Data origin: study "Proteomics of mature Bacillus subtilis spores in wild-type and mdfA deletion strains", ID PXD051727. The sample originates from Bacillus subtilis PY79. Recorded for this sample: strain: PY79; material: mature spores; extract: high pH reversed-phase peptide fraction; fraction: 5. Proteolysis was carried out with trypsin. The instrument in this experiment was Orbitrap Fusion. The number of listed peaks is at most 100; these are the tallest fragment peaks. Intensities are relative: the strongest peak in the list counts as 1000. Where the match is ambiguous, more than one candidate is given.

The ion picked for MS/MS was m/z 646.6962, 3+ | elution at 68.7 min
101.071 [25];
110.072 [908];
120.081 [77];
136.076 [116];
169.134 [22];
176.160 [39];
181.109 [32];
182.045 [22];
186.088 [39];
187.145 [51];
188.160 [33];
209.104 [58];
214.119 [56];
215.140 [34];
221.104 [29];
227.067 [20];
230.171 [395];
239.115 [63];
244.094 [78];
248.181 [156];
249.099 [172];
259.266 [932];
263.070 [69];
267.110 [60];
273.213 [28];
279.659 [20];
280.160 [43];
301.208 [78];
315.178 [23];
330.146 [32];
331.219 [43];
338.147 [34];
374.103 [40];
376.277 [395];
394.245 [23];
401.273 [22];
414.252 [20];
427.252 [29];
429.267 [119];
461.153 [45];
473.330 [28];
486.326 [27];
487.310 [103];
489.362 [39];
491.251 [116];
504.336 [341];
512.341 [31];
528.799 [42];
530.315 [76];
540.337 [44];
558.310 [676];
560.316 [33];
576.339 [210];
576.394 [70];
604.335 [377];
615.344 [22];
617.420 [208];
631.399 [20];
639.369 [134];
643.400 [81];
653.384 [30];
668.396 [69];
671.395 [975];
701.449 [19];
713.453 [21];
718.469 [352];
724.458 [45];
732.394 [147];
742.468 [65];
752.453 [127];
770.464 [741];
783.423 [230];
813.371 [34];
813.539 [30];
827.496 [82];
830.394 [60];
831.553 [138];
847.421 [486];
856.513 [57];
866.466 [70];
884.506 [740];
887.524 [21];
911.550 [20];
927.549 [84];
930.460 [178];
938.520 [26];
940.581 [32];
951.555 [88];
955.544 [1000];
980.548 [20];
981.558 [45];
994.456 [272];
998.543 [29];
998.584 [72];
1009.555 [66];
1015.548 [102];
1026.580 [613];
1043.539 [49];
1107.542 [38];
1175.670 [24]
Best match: [TMT6plex]-M[Oxidation]NIQDM[Oxidation]ILTLQK[TMT6plex] (confidence 99%)
Formula: C78[13C]8H150N18[15N]2O25S2
Calculated monoisotopic mass: 1937.0732 Da
Precursor error: -3.3 ppm
Protein's organism: Bacillus subtilis
Interpreted peaks:
m/z 101.071: Imm-Q
m/z 230.171: whole tag
m/z 376.277: y1
m/z 427.252: b2-CH4SO
m/z 486.326: y2-H2O
m/z 487.310: y2-NH3
m/z 491.251: b2
m/z 504.336: y2
m/z 540.337: b3-CH4SO
m/z 576.339: a3
m/z 604.335: b3
m/z 617.420: y3
m/z 668.396: b4-CH4SO
m/z 701.449: y4-NH3
m/z 718.469: y4
m/z 732.394: b4
m/z 783.423: b5-CH4SO
m/z 813.539: y5-H2O
m/z 830.394: b5-NH3
m/z 831.553: y5
m/z 847.421: b5
m/z 930.460: b6-CH4SO
m/z 994.456: b6
m/z 1043.539: b7-CH4SO
m/z 1107.542: b7